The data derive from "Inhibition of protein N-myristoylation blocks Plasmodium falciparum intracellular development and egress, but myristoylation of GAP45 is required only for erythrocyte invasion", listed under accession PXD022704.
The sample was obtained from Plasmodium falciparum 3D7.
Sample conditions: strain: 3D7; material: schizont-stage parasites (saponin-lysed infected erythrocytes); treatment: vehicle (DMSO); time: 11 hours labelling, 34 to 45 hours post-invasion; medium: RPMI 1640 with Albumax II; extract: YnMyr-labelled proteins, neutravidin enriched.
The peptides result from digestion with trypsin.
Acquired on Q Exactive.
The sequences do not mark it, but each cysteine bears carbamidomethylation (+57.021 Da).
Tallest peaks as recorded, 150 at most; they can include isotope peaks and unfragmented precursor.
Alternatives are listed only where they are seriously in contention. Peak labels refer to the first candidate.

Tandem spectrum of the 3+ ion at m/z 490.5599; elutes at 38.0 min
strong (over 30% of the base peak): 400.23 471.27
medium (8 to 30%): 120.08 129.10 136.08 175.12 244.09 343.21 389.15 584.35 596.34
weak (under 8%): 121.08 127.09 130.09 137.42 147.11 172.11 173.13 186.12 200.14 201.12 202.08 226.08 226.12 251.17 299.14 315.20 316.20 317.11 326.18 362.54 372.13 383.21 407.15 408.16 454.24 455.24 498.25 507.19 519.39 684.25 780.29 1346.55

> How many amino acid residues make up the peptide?
Peptide length = 13 residues.

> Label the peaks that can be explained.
{"175.12": "y1", "343.21": "y3", "172.11": "y3 2+", "400.23": "y4", "471.27": "y5", "584.35": "y6", "244.09": "b2", "326.18": "y3-NH3", "383.21": "y4-NH3", "454.24": "y5-NH3", "226.08": "b2-H2O", "389.15": "b3-H2O", "202.08": "int. NS", "226.12": "int. AGP", "317.11": "int. NSD", "136.08": "immonium Y", "455.24": "y5-NH3 isotope"}

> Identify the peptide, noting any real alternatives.
ENYYNSDIAGPAR (99%)

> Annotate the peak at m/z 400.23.
The ion at m/z 400.23 is y4, corresponding to the last 4 residues (GPAR), charge 1+.

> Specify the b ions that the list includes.
b2.

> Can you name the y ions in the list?
y1, y3, y4, y5 and y6.

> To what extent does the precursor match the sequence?
Referenced to the computed m/z of 490.5600, the error is -0.3 ppm.